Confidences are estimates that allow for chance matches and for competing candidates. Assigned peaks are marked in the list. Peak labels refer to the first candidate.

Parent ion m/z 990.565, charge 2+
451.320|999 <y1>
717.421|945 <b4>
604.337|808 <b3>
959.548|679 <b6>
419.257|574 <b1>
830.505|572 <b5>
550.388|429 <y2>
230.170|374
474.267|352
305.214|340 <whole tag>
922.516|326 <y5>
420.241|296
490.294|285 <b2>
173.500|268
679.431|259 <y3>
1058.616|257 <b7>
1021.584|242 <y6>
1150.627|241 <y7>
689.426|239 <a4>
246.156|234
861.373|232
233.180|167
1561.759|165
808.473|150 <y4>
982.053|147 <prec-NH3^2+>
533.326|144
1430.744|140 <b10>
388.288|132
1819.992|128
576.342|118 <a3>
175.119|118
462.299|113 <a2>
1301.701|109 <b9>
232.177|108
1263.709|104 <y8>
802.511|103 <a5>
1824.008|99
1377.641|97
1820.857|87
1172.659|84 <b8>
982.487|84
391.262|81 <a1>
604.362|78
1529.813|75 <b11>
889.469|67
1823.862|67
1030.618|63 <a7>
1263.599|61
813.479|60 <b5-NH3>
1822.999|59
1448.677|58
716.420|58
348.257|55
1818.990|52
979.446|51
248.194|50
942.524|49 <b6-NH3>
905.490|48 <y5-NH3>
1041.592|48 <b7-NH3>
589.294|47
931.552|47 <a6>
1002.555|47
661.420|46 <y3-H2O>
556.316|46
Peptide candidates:
1. (+304.21)-NANLIEVNEEVK(+304.21) (confident)
Share of listed intensity explained: 69%
Cleavages seen: 11 of 11
Observed mass: 1979.115 Da
Stretches of unproven order: none

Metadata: Organism: Rattus norvegicus. Digestion of the proteins employed trypsin. MS/MS on Orbitrap Fusion, fragmentation by HCD.